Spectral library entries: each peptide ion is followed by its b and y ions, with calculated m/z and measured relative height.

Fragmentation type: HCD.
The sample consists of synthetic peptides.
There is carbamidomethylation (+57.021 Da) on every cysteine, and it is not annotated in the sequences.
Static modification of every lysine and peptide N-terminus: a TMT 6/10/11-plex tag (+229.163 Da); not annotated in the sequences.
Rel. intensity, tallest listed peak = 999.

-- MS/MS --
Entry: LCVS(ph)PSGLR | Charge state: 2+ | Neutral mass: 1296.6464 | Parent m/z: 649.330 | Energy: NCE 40
m/z (Th), Int., label
175.119, 929, y1
288.203, 90, y2
343.254, 769, b1
345.224, 150, y3
503.285, 509, b2
529.309, 999, y5
602.353, 180, b3

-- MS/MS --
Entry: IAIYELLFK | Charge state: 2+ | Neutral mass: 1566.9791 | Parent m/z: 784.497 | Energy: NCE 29
m/z (Th), Int., label
343.254, 879, b1
376.276, 300, y1
414.291, 639, b2
523.344, 340, y2
527.375, 999, b3
636.428, 500, y3
690.439, 230, b4
819.481, 529, b5
932.565, 529, b6
1041.618, 689, y6
1045.650, 599, b7
1154.702, 330, y7
1192.718, 230, b8
1225.739, 739, y8

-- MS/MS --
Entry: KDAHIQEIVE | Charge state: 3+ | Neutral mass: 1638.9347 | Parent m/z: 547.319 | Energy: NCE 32
m/z (Th), Int., label
148.060, 131, y1
247.129, 143, y2
351.731, 83, b2 2+
387.250, 36, b3 2+
455.779, 559, b4 2+
512.321, 369, b5 2+
576.351, 309, b6 2+
640.872, 999, b7 2+
697.414, 214, b8 2+
702.455, 24, b2
746.948, 12, b9 2+

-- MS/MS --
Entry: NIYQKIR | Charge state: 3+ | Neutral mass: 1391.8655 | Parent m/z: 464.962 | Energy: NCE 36
m/z (Th), Int., label
175.119, 999, y1
288.203, 80, y2
323.234, 60, y3 2+
344.213, 509, b1
387.263, 50, y4 2+
457.297, 799, b2
468.795, 120, y5 2+
525.337, 150, y6 2+
553.342, 849, b5 2+
609.884, 400, b6 2+
645.461, 30, y3
748.419, 150, b4
936.583, 100, y5
1049.667, 40, y6

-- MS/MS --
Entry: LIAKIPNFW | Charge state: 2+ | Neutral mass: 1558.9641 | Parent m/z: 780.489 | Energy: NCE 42
m/z (Th), Int., label
205.097, 80, y1
343.254, 789, b1
352.166, 90, y2
442.820, 999, b4 2+
456.338, 579, b2
466.208, 20, y3
499.362, 450, b5 2+
527.375, 500, b3
547.889, 20, b6 2+
563.261, 100, y4
604.910, 350, b7 2+
676.345, 20, y5
678.444, 30, b8 2+
884.633, 280, b4
997.717, 80, b5
1033.603, 50, y6
1104.640, 60, y7
1217.724, 40, y8

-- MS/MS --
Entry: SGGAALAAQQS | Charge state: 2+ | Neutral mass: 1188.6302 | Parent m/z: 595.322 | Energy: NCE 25
m/z (Th), Int., label
106.050, 15, y1
234.108, 602, y2
362.167, 191, y3
433.204, 88, y4
502.282, 73, b4
504.241, 73, y5
573.319, 352, b5
617.325, 15, y6
686.403, 764, b6
757.441, 999, b7
828.478, 955, b8
956.536, 705, b9

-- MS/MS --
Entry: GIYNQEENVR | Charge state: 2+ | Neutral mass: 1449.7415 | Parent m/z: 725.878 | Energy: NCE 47
m/z (Th), Int., label
175.119, 909, y1
274.187, 200, y2
287.192, 999, b1
388.230, 290, y3
400.276, 999, b2
517.273, 200, y4
563.339, 470, b3
646.315, 40, y5
677.382, 380, b4
774.374, 40, y6
805.441, 160, b5
888.417, 50, y7
934.483, 80, b6
1051.480, 50, y8
1063.526, 30, b7
1164.564, 10, y9
1177.569, 20, b8

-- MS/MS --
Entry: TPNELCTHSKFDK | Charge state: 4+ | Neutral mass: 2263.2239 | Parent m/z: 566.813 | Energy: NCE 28
m/z (Th), Int., label
331.218, 150, b1
376.276, 200, y1
407.245, 300, y6 3+
440.927, 220, y7 3+
491.303, 70, y2
494.271, 250, y8 3+
498.318, 320, y4 2+
531.966, 460, y9 3+
541.834, 999, y5 2+
542.961, 240, b10 3+
591.792, 150, b8 2+
591.983, 60, b11 3+
610.364, 799, y6 2+
630.326, 130, b12 3+
635.308, 70, b9 2+
638.371, 120, y3
645.345, 220, y12 3+
660.887, 609, y7 2+
671.356, 699, b4
740.903, 609, y8 2+
784.440, 220, b5
797.445, 70, y9 2+
944.471, 70, b6
1045.519, 50, b7

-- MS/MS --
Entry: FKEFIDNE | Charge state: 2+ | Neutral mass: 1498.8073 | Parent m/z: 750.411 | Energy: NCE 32
m/z (Th), Int., label
262.103, 30, y2
377.239, 40, b1
505.807, 270, b4 2+
562.349, 200, b5 2+
619.863, 999, b6 2+
676.884, 230, b7 2+
734.497, 20, b2
863.539, 30, b3
1010.608, 40, b4
1123.583, 40, y7
1238.719, 30, b6

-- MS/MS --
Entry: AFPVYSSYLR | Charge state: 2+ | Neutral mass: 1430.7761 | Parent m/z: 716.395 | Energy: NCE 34
m/z (Th), Int., label
175.119, 589, y1
288.203, 40, y2
301.207, 999, b1
444.235, 30, y7 2+
448.276, 989, b2
451.266, 40, y3
492.761, 50, y8 2+
538.298, 50, y4
545.328, 40, b3
566.295, 50, y9 2+
625.330, 90, y5
644.397, 320, b4
788.394, 130, y6
807.460, 150, b5
887.462, 80, y7
894.492, 110, b6
981.524, 160, b7
984.515, 899, y8
1131.583, 390, y9
1144.588, 150, b8
1257.672, 130, b9

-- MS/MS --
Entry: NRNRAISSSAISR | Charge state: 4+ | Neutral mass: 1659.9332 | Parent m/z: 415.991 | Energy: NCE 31
m/z (Th), Int., label
175.119, 333, y1
262.151, 833, y2
347.875, 166, b7 3+
375.235, 999, y3
376.886, 166, b8 3+
405.897, 500, b9 3+
429.576, 500, b10 3+
446.272, 666, y4
533.304, 333, y5
608.341, 166, b9 2+
643.860, 500, b10 2+

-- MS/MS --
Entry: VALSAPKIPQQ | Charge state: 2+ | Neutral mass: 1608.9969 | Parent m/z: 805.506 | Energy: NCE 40
m/z (Th), Int., label
147.076, 40, y1
275.135, 60, y2
329.239, 779, b1
372.188, 350, y3
400.276, 779, b2
485.272, 40, y4
513.360, 500, b3
563.373, 999, b7 2+
600.392, 619, b4
619.915, 310, b8 2+
671.429, 500, b5
732.471, 40, b10 2+
768.482, 30, b6
842.530, 20, y5
939.582, 220, y6
1010.620, 40, y7
1125.740, 90, b7
1238.824, 20, b8
1281.773, 20, y10

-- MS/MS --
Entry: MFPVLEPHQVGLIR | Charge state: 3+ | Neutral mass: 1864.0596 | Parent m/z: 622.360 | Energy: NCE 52
m/z (Th), Int., label
175.119, 270, y1
288.203, 30, y2
361.211, 739, b1
401.287, 20, y3
411.751, 20, y7 2+
458.309, 100, y4
508.279, 999, b2
557.377, 120, y5
605.332, 130, b3
685.436, 130, y6
704.400, 220, b4
817.484, 40, b5
822.494, 30, y7
919.547, 40, y8
946.527, 20, b6

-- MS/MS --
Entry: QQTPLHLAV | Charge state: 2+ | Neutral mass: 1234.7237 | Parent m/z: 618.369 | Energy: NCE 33
m/z (Th), Int., label
358.229, 10, b1
439.266, 40, y4
467.769, 999, b6 2+
486.287, 20, b2
524.311, 320, b7 2+
559.830, 200, b8 2+
587.335, 70, b3
797.472, 280, b5
934.531, 20, b6